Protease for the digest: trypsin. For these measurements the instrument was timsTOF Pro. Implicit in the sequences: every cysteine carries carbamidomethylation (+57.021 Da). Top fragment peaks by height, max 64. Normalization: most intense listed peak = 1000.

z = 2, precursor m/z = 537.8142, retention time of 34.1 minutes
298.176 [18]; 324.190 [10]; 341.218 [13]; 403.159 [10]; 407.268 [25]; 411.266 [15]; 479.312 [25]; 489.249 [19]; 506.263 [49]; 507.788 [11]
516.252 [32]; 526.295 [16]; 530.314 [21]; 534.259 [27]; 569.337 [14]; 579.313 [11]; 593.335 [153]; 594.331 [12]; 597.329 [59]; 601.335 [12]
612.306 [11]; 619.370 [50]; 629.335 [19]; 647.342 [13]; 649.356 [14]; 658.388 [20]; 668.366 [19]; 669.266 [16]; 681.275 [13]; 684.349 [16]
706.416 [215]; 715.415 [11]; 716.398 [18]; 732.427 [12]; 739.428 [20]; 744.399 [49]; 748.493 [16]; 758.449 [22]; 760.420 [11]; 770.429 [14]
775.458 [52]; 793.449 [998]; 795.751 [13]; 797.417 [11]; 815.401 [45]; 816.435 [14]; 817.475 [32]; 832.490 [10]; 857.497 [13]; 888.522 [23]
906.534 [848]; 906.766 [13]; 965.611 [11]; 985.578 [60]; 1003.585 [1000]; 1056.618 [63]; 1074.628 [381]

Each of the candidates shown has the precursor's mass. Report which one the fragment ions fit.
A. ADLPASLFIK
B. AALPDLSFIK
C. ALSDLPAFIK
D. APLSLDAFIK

APLSLDAFIK, candidate D. Matched b and y ion counts: 4 for A, 3 for B, 4 for C and 8 for D.

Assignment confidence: 99%
Peak annotations: 298.18 is internal PLS, 407.27 is y3, 411.27 is internal PLSL, 569.34 is a6, 579.31 is b6-H2O, 593.34 is y5, 597.33 is b6, 668.37 is b7, 706.42 is y6, 793.45 is y7, 797.42 is b8-H2O, 888.52 is y8-H2O, 906.53 is y8, 985.58 is y9-H2O, 1003.59 is y9, 1074.63 is prec